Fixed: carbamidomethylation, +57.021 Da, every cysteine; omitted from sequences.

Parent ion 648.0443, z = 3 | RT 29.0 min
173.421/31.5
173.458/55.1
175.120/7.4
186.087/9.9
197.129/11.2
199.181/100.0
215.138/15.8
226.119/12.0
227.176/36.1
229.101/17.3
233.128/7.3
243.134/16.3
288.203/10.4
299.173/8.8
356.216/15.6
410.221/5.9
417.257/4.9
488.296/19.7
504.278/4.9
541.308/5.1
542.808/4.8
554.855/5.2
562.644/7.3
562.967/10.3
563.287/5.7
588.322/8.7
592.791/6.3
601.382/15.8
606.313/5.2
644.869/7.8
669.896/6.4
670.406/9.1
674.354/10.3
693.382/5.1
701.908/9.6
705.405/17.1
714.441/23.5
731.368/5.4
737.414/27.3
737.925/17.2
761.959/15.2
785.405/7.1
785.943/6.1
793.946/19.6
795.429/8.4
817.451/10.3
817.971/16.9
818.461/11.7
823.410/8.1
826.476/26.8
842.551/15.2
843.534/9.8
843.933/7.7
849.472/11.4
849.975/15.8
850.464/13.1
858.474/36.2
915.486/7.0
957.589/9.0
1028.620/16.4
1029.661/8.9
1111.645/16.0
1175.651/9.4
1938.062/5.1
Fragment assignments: internal-AN = 186.087 | a2 = 199.181 | internal-IE-CO = 215.138 | b2 = 227.176 | internal-IE = 243.134 | internal-LAN = 299.173 | b3 = 356.216 | y3 = 417.257 | y4 = 488.296 | y10^2+ = 588.322 | y5 = 601.382 | b11-NH3^2+ = 606.313 | y11^2+ = 644.869 | y12-CH4SO^2+ = 669.896 | y12-NH3^2+ = 693.382 | y12^2+ = 701.908 | y13^2+ = 737.414 | y14-CH4SO^2+ = 761.959 | y14^2+ = 793.946 | y15-CH4SO^2+ = 826.476 | y7 = 842.551 | y15-H2O^2+ = 849.472 | y15-NH3^2+ = 849.975 | y15^2+ = 858.474 | y8 = 957.589 | y9 = 1028.620 | y10 = 1175.651
Peptide call: LIELANLM[+15.9949]ADKLIANRK
Assignment confidence: 99%
Not ruled out: -
Intensity explained: 53%
Cleavages seen: 12 of 16
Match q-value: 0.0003
Protein: Metallo-beta-lactamase domain protein (fprA, D5RFV7)
Protein positions: 387-403
Species: Fusobacterium nucleatum
Precursor neutral mass: 1941.111 Da

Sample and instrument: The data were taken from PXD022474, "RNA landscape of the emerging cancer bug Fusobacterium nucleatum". The sample analysed here came from Fusobacterium nucleatum subsp. nucleatum ATCC 23726. Proteins alkylated, acetone precipitated and trypsin digested; peptides desalted and analysed by nano LC-MS/MS on an Orbitrap Fusion with PicoView ion source. The sample: strain: ATCC 23726. Enzyme: trypsin. Fragmentation was carried out by HCD, with Orbitrap Fusion as the instrument.